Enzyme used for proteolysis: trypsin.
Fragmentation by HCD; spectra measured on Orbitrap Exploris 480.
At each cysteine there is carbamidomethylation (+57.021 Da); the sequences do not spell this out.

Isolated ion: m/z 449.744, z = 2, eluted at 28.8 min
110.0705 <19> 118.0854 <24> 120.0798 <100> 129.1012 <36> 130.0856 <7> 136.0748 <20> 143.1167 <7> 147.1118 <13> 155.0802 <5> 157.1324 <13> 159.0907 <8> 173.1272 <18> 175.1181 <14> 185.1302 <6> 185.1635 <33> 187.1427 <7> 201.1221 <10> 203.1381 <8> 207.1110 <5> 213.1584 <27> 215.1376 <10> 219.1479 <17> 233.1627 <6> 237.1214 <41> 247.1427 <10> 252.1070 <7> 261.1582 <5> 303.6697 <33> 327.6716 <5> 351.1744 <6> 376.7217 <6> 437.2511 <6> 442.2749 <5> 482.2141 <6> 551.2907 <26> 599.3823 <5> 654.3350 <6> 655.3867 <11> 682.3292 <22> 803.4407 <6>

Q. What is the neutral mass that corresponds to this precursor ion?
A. M = (m/z − 1.00728) × 2 = 897.473 Da.

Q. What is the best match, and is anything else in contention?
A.
1. SLVHNMVV, 98%

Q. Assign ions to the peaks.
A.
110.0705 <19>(imm H) 118.0854 <24>(y1) 120.0798 <100>(unassigned) 129.1012 <36>(unassigned) 130.0856 <7>(unassigned) 136.0748 <20>(unassigned) 143.1167 <7>(unassigned) 147.1118 <13>(unassigned) 155.0802 <5>(unassigned) 157.1324 <13>(unassigned) 159.0907 <8>(unassigned) 173.1272 <18>(a2) 175.1181 <14>(unassigned) 185.1302 <6>(unassigned) 185.1635 <33>(unassigned) 187.1427 <7>(unassigned) 201.1221 <10>(b2) 203.1381 <8>(unassigned) 207.1110 <5>(unassigned) 213.1584 <27>(unassigned) 215.1376 <10>(unassigned) 219.1479 <17>(unassigned) 233.1627 <6>(unassigned) 237.1214 <41>(unassigned) 247.1427 <10>(unassigned) 252.1070 <7>(unassigned) 261.1582 <5>(unassigned) 303.6697 <33>(unassigned) 327.6716 <5>(unassigned) 351.1744 <6>(int VHN) 376.7217 <6>(unassigned) 437.2511 <6>(b4) 442.2749 <5>(unassigned) 482.2141 <6>(int VHNM) 551.2907 <26>(b5) 599.3823 <5>(unassigned) 654.3350 <6>(a6) 655.3867 <11>(unassigned) 682.3292 <22>(b6) 803.4407 <6>(unassigned)

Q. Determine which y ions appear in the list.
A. y1.

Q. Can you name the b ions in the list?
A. b2, b4, b5 and b6.

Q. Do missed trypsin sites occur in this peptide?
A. Zero missed sites.